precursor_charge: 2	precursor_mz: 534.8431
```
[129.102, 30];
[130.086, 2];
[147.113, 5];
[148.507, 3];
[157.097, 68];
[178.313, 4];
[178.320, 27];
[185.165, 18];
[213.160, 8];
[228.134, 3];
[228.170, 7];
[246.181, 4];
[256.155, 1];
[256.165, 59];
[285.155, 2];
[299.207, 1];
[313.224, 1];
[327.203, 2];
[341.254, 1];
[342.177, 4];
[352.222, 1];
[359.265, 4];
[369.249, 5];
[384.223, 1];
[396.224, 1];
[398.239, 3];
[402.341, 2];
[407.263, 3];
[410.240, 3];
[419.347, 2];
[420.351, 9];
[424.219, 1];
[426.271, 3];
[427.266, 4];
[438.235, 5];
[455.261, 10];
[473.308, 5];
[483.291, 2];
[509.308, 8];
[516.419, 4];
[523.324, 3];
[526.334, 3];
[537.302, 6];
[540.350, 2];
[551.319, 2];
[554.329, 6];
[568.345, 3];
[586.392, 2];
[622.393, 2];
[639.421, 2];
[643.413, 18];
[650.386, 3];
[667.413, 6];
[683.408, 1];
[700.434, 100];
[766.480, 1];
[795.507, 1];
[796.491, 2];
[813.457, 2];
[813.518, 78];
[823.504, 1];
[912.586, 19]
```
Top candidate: [Carbamyl]-LVIGGLNLVK (confidence 85%); something unlisted (confidence 15%)
Chemical formula: C49H89N13O13
Mass error: +1.3 ppm
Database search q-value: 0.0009
Peak annotations: [(700.434, "y7"), (813.518, "y8"), (157.097, "b1"), (256.165, "b2"), (129.102, "a1"), (912.586, "y9"), (185.165, "int. VI-CO"), (643.413, "y6"), (213.160, "int. VI"), (228.170, "a2"), (147.113, "y1"), (369.249, "b3"), (473.308, "y4"), (359.265, "y3"), (342.177, "int. GGLN"), (246.181, "y2"), (426.271, "b4"), (228.134, "int. LN"), (407.263, "y8++"), (398.239, "int. GLNL"), (526.334, "p-NH3++"), (586.392, "y5"), (285.155, "int. GLN"), (327.203, "int. NLV"), (796.491, "y8-NH3"), (130.086, "y1-NH3"), (483.291, "b5"), (683.408, "y7-NH3"), (823.504, "b8"), (795.507, "a8"), (341.254, "a3")]

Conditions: Sample details: organism: Homo sapiens; method: Orbitrap Fusion Lumos, trypsin digest, EThcD. Proteolysis was carried out with trypsin. Fragmentation was done with HCD.